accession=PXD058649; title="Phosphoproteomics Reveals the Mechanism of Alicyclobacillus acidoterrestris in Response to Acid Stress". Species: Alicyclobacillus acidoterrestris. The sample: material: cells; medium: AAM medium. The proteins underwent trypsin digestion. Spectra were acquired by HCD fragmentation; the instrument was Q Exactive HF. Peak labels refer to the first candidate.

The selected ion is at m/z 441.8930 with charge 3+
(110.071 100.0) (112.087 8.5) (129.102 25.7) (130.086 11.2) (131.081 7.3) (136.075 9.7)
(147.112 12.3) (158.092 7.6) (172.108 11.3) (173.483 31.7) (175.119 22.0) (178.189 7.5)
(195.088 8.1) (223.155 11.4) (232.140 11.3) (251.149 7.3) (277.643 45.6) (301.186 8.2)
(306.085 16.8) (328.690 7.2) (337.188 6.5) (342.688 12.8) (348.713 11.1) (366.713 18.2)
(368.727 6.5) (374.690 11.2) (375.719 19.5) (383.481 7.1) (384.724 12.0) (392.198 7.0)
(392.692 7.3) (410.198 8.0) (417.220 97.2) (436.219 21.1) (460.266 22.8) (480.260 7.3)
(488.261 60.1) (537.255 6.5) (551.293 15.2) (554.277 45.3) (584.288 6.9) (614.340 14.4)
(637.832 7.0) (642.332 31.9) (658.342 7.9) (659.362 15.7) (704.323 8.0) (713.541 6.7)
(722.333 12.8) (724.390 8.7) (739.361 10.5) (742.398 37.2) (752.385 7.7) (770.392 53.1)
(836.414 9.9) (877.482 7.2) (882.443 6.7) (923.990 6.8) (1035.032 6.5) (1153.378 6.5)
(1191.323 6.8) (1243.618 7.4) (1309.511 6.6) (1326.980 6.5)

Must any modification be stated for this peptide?
None.

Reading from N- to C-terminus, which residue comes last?
It is arginine (R).

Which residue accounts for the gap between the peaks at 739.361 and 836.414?
The two peaks differ by 97.053; this matches proline (P), residue mass 97.053.

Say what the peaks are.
{"175.119": "y1 +R", "232.140": "y2 +G", "554.277": "y5 +HGQ", "277.643": "y5++", "739.361": "y7 +GQ", "836.414": "y8 +P", "584.288": "y11++ +PYA", "417.220": "b3 +RPY", "488.261": "b4 +A", "642.332": "b6 +PG", "770.392": "b7 +Q", "158.092": "y1-NH3", "537.255": "y5-NH3", "722.333": "y7-NH3", "410.198": "y8-NH3++", "752.385": "b7-H2O", "460.266": "a4", "614.340": "a6", "742.398": "a7", "436.219": "prec-NH3+++", "195.088": "internal HG", "110.071": "immonium H", "112.087": "immonium R-NH3", "136.075": "immonium Y"}

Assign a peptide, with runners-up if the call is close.
1. RPYAPGQHGQGR, 0.99

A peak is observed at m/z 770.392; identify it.
mz=770.392; ion=b7; description=the first 7 residues (RPYAPGQ), charge 1+

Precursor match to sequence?
Error -1.5 ppm vs. calculated m/z 441.8937.

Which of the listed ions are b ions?
b3, b4, b6 and b7.

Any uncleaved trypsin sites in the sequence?
Missed cleavages: none.